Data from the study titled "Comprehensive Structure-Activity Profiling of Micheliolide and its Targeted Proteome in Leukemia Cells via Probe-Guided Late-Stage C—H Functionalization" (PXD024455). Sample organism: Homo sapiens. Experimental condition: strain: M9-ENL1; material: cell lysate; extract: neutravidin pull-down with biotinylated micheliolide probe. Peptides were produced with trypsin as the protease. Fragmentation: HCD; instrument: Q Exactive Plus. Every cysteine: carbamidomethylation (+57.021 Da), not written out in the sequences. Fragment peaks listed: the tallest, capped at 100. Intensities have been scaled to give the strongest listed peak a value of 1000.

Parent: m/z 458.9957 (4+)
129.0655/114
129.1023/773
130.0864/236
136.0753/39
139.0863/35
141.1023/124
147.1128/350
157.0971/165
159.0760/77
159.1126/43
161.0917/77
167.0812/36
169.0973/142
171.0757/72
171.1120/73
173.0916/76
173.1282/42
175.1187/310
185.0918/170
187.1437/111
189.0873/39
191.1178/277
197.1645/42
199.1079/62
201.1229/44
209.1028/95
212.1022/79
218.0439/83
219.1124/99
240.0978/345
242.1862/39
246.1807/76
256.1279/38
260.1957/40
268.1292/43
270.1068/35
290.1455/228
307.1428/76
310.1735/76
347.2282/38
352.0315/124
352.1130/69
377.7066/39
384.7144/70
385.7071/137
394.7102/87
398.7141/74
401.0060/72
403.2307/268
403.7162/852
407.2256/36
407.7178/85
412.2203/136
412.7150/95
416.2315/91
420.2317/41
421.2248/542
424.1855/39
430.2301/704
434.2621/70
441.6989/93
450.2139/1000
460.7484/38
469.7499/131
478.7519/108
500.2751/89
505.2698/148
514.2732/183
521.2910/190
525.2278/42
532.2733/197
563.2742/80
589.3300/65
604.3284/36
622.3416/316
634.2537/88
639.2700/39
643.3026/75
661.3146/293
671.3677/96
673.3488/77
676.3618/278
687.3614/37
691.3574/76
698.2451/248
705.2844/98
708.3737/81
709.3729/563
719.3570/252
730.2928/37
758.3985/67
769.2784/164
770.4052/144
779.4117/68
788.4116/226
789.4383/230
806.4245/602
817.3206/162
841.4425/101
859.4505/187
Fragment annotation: y1 at 147.1128; y2 at 246.1807; y3 at 347.2282; y4 at 434.2621; y5 at 521.2910; y6 at 622.3416; y7 at 709.3729; y8 at 806.4245; y8++ at 403.7162; b2++ at 129.1023; b6 at 671.3677; b8 at 859.4505; b8++ at 430.2301; b9++ at 478.7519; b10++ at 514.2732; y1-NH3 at 130.0864; y6-H2O at 604.3284; y7-H2O at 691.3574; y8-H2O at 788.4116; y8-H2O++ at 394.7102; b7-H2O++ at 377.7066; b8-H2O at 841.4425; b8-H2O++ at 421.2248; b9-H2O++ at 469.7499; b10-H2O++ at 505.2698; internal PA-CO at 141.1023; internal SP-CO at 157.0971; internal TS-CO at 161.0917; internal SP-H2O at 167.0812; internal PA at 169.0973; internal TS-H2O at 171.0757; internal AT at 173.0916; internal TV-CO at 173.1282; internal SP at 185.0918; internal TS at 189.0873; internal TV at 201.1229; internal SPA at 256.1279
Plausible peptides:
  KKEVDATSPAPSTSSTVK (secure, 99%)
Molecular formula: C77H133N21O30
Calculated monoisotopic mass: 1831.9527 Da
Precursor error: +0.5 ppm
Intensity explained: 50%
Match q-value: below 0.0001
Protein: Gamma-interferon-inducible protein 16 (IFI16, Q16666)
Position in protein: 99-116
Taxon: Homo sapiens
Residues the ladder does not order: E3-A6, T7-S8